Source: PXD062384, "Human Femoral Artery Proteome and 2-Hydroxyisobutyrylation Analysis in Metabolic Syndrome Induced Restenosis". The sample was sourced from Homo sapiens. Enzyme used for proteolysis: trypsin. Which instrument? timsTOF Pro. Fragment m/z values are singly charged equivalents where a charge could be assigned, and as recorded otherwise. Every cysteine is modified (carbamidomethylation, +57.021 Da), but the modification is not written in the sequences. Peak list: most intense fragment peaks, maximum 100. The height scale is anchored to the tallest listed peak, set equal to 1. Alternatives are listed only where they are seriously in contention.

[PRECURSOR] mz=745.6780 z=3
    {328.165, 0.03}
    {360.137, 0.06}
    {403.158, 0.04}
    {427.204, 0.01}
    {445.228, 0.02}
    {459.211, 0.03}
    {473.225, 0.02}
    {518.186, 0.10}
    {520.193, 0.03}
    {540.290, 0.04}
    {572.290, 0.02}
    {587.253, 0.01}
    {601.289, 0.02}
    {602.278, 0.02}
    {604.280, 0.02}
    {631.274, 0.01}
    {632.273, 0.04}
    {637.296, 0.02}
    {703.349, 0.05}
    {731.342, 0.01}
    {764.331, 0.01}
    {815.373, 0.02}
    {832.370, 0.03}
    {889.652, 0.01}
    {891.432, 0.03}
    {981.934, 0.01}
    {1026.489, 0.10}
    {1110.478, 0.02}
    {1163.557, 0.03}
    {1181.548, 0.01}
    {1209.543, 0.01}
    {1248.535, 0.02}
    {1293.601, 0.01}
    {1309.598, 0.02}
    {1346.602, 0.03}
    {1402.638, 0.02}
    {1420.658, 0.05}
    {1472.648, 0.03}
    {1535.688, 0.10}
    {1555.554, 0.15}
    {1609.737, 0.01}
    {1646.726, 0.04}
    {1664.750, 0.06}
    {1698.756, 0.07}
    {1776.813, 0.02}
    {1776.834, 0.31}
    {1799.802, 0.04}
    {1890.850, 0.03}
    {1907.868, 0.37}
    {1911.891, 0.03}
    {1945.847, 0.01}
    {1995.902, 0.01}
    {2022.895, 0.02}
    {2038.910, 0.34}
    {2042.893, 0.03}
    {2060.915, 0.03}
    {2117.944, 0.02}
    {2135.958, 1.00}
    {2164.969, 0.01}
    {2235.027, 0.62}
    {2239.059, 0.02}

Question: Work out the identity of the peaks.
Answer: b_3 (328.165), y_3 (427.204), y_6++ (445.228), b_4 (459.211), int PMML (473.225), y_4 (540.290), b_5 (572.290), int PMMLQ (601.289), y_5 (703.349), b_7 (815.373), y_12++ (832.370), y_7 (1026.489), y_8 (1163.557), a_10 (1181.548), b_10 (1209.543), b_11 (1346.602), y_10-H2O (1402.638), y_10 (1420.658), y_11 (1535.688), y_12-NH3 (1646.726), y_13 (1776.813), y_14-NH3 (1890.850), y_14 (1907.868), b_15 (1945.847), y_15 (2038.910), b_16-H2O (2042.893), b_16 (2060.915), y_16-H2O (2117.944), y_16 (2135.958), precursor (2235.027)

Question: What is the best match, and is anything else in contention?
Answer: VPMMLQDQEHHWYLHDR
How sure: firm

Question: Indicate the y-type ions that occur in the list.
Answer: y3, y4, y5, y6, y7, y8, y10, y11, y12, y13, y14, y15 and y16.

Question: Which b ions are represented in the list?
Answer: b3, b4, b5, b7, b10, b11, b15 and b16.

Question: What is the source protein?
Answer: Kallistatin (SERPINA4, P29622), residues 243 to 259.

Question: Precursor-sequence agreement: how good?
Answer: We calculate m/z 745.6789, so the error is -1.2 ppm.